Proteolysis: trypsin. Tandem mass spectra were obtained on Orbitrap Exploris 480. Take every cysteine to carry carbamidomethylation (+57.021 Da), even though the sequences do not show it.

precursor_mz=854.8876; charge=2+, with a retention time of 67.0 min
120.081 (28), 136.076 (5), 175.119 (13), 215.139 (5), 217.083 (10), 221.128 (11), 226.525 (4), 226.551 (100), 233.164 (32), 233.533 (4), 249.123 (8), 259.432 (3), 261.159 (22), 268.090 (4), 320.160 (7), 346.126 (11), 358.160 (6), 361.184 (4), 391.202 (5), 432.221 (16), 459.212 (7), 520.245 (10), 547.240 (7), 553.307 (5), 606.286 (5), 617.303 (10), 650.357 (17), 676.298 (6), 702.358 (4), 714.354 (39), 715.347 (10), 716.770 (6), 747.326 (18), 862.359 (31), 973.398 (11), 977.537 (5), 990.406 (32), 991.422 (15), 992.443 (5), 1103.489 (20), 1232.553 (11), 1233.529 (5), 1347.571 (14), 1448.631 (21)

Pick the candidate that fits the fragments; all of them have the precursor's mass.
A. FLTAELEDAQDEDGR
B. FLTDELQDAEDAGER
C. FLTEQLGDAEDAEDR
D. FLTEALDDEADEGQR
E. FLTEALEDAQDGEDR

B

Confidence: 0.99
Fragment annotation:
immonium F	120.081
y1	175.119
internal LT	215.139
internal TD	217.083
a2	233.164
b2	261.159
internal TDE	346.126
internal DEL	358.160
y3	361.184
y4	432.221
internal LTDE	459.212
y5	547.240
b5	606.286
y6	676.298
y7	747.326
y8	862.359
y9-NH3	973.398
y9	990.406
y10	1103.489
y11	1232.553
y12	1347.571
y13	1448.631